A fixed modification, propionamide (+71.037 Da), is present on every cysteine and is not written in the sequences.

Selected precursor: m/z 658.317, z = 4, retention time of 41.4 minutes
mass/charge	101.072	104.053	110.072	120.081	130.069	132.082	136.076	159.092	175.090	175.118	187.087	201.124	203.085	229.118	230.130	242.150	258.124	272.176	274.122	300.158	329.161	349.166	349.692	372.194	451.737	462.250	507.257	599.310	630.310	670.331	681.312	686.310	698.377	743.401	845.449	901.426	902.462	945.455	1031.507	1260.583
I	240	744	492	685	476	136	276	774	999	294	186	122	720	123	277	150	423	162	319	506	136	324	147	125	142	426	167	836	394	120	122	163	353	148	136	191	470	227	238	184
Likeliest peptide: MAAWLQQHYLQNDEGFVHICR
Assignment confidence: 99%
Runners-up: none close
PTMs: only the fixed ones | Formula: C117H172N34O32S2 | Monoisotopic mass: 2629.2318 Da | Residues whose order the peaks leave open: M1-A2, W4-Q7, H8-Q11, N12-D13
Ions assigned: a2 at 175.090 | y4 at 599.310 | immonium W at 159.092 | immonium M at 104.053 | b2 at 203.085 | immonium F at 120.081 | y4^2 at 300.158 | immonium H at 110.072 | y7 at 902.462 | y3 at 462.250 | internal-AW at 258.124 | y5 at 698.377 | y2 at 349.166 | b3 at 274.122 | y1 at 175.118 | internal-AW-CO at 230.130 | immonium Y at 136.076 | immonium Q at 101.072 | y8 at 1031.507 | y14^2 at 901.426 | y10 at 1260.583 | y8-H2O^2 at 507.257 | y11-NH3^2 at 686.310 | internal-LQ at 242.150 | y5^2 at 349.692 | y7^2 at 451.737 | internal-AAW at 329.161 | y6 at 845.449

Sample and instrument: Protein cleavage by trypsin. Spectra from Q Exactive.